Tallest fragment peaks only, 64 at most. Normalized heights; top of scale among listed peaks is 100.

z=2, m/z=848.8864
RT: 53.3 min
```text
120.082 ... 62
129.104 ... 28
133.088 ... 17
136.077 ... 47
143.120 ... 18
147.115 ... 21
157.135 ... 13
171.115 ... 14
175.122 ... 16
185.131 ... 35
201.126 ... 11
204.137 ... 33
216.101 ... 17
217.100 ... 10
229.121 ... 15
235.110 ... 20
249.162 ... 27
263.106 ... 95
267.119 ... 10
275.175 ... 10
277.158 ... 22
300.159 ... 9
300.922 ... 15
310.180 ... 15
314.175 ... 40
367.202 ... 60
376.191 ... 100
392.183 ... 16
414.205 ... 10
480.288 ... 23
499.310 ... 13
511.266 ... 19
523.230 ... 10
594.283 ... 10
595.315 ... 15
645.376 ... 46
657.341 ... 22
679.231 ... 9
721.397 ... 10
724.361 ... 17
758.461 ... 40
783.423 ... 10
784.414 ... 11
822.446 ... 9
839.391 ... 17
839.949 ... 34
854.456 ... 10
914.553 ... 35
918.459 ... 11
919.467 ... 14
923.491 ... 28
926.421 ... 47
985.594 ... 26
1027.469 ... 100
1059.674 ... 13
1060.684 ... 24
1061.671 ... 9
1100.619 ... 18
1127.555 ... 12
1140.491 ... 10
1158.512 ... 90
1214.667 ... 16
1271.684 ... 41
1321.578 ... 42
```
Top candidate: FDLYMTSDEDIYGK
Confidence: near certain
Formula: C76H109N15O27S; Mass error: +14.4 ppm; Intensity explained: 55%; Cleavages seen: 12 of 13; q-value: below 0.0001
Fragment matches: 120.082 imm(F), 129.104 y1-H2O, 136.077 imm(Y), 147.115 y1, 201.126 internal DL-CO, 204.137 y2, 229.121 internal DL, 235.110 a2, 249.162 internal LY-CO, 263.106 b2, 277.158 internal LY, 367.202 y3, 376.191 b3, 480.288 y4, 523.230 internal DLYM, 595.315 y5, 724.361 y6, 839.391 y7, 926.421 y8, 1027.469 y9, 1140.491 y10-H2O, 1158.512 y10, 1321.578 y11
Looks chimeric with: LAELGNDAGVIGAASLAR (2+), giving 175.122 y1, 185.131 b2, 314.175 b3, 645.376 y7, 758.461 y8, 914.553 y10, 985.594 y11, 1100.619 y12, 1214.667 y13, 1271.684 y14

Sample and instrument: Sample details: material: bacterial cells; medium: meat simulation medium; time: exponential growth phase. Digestion of the proteins employed trypsin. Acquisition details: instrument Q Exactive HF-X, fragmentation HCD.